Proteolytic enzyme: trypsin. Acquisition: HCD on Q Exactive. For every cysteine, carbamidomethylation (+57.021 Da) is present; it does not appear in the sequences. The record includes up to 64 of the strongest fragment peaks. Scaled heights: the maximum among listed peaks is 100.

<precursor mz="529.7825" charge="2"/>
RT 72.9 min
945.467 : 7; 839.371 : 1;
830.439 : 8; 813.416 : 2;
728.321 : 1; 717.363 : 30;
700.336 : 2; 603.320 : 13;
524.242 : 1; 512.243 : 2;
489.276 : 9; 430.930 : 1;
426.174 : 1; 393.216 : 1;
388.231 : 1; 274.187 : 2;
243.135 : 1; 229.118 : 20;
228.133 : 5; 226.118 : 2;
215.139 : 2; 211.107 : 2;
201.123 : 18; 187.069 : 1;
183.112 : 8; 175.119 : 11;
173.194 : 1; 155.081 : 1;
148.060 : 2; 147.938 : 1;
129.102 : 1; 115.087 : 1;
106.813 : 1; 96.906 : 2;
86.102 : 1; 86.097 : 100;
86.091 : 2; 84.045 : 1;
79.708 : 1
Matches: {"IDINNTNVR": 0.85, "IDLNNTNVR": 0.15}
Modifications: none
Error: -1.1 ppm
Matched intensity: 85%
Precursor neutral mass: 1057.550 Da
Order not fixed by the main ion series: none
Peak identities, assuming the first: y1 at 175.119 | y2 at 274.187 | y3 at 388.231 | y4 at 489.276 | y5 at 603.320 | y6 at 717.363 | y7 at 830.439 | y8 at 945.467 | b2 at 229.118 | y6-NH3 at 700.336 | y7-NH3 at 813.416 | b2-H2O at 211.107 | a2 at 201.123 | internal-IN at 228.133 | immonium L/I at 86.097